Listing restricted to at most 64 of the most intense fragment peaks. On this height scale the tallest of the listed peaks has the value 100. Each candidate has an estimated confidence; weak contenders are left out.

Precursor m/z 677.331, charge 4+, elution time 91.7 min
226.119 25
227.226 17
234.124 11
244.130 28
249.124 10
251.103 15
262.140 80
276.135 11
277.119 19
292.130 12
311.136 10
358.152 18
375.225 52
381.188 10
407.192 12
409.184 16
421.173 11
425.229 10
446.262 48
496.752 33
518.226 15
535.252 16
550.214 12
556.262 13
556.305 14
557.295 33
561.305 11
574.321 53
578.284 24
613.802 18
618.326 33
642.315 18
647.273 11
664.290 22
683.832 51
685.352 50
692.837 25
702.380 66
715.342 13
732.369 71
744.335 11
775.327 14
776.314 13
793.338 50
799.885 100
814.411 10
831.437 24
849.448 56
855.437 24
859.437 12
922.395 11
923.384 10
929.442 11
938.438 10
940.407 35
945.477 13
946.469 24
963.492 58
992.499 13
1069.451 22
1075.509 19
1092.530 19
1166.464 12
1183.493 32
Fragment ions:
262.140: y2 +DK
375.225: y3 +L
561.305: y4 +W
618.326: y5 +G
732.369: y6 +N
831.437: y7 +V
945.477: y8 +N
409.184: b4
855.437: b8
992.499: b9 +H
496.752: b9 2+
578.284: b10 2+ +Y
613.802: b11 2+ +A
642.315: b12 2+ +G
692.837: b13 2+ +T
799.885: b15 2+ +VD
938.438: b17 2+ +YN
715.342: y6-NH3
814.411: y7-NH3
683.832: b13-H2O 2+
929.442: b17-H2O 2+
244.130: a3
381.188: a4
292.130: int YAG
358.152: int NGW
Putative peptide: AEAHFSLVHYAGTVDYNVNGWLDK - 99%
Modified residues: none
Chemical formula: C124H176N32O37
Calculated monoisotopic mass: 2705.2874 Da
Share of listed intensity explained: 44%
Bond coverage: 15 of 23
Protein's organism: Danio rerio
Observed mass: 2705.295 Da
Residues the ladder does not order: A1-H4, F5-V8, V14-D15, D23-K24
Probable co-eluting peptide: DKYQEEFENFQQALDK/3 at m/z 677.98, with b3 407.192, y4 446.262, b4 535.252, y5 574.321, y6 702.380, b6 793.338, y7 849.448, b7 940.407, y8 963.492, b8 1069.451, y9 1092.530, b9 1183.493

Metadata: This one is from Danio rerio. Protein digestion was performed with trypsin. Ion dissociation was performed by HCD.